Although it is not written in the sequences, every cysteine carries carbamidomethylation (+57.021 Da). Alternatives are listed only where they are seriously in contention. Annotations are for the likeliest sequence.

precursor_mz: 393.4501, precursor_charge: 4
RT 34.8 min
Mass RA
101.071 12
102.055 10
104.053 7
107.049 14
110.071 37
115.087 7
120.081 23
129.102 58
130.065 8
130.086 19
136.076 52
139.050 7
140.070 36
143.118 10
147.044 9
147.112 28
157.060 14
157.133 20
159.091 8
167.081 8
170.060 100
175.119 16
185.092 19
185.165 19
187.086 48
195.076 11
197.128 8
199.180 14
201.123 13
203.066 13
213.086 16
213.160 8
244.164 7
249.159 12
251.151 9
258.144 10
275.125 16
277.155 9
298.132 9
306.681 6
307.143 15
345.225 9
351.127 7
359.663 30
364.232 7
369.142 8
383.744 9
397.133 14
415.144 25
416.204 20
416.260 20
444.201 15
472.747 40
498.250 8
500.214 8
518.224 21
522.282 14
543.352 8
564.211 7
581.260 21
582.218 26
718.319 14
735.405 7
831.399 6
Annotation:
147.112,y1 +K
307.143,y2 +C
444.201,y3 +H
581.260,y4 +H
718.319,y5 +H
359.663,y5²⁺
831.399,y6 +L
416.204,y6²⁺
472.747,y7²⁺ +L
522.282,y8²⁺ +V
213.086,b2 +(pyro)-QT
415.144,b4 +SD
129.102,y1-H2O
130.086,y1-NH3
195.076,b2-H2O
397.133,b4-H2O
185.092,a2
364.232,internal LLH
101.071,Q immonium
110.071,H immonium
Best hit: (pyro)-QTSDLVLLHHHCK - confident, 99%
Formula: C68H107N21O20S
Theoretical neutral mass: 1569.7722 Da
Error: -0.6 ppm
Bonds covered: 10 of 12
From protein: Polyamine-modulated factor 1-binding protein 1 (PMFBP1, Q8TBY8)
Protein positions: 121-133

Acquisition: Derived from Homo sapiens. Experimental condition: material: ejaculated spermatozoa. Digested with trypsin. For these spectra the fragmentation method was HCD.